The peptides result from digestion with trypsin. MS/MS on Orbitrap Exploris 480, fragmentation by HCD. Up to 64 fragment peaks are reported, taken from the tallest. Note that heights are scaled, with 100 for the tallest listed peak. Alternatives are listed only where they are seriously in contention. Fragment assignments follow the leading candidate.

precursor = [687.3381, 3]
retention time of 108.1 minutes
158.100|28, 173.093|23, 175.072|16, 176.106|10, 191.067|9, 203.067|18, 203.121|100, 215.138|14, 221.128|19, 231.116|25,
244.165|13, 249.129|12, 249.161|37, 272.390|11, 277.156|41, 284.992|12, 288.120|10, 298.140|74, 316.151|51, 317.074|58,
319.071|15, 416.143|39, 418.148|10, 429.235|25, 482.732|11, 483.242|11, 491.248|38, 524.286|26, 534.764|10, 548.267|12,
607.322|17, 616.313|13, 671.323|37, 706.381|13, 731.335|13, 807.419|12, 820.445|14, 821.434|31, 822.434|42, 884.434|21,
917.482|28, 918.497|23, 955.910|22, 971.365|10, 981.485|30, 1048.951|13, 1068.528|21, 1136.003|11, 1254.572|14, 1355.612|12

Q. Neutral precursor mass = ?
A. Using (m/z − 1.00728) × 3, the mass is 2058.992 Da.

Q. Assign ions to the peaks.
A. 524.286 y4; 671.323 y5 +M[Oxidation]; 884.434 y7 +NV; 981.485 y8 +P; 491.248 y8 2+; 1068.528 y9 +S; 534.764 y9 2+; 1254.572 y11 +AD; 203.067 b2 +DS; 316.151 b3 +I; 429.235 b4 +I; 607.322 y5-CH4SO; 917.482 y8-CH4SO; 482.732 y8-NH3 2+; 298.140 b3-H2O; 175.072 a2; 288.120 int(TAD)

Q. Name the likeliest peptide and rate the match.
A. DSIIYLTADSPNVM[Oxidation]TTFR
ID confidence: 99%
Not ruled out: none

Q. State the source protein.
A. tRNA methyltransferase 10 homolog C (TRMT10C, Q7L0Y3), residues 285 to 302.

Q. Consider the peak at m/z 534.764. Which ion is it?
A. Peak m/z 534.764 -> y9 2+: the last 9 residues (SPNVMTTFR), charge 2+.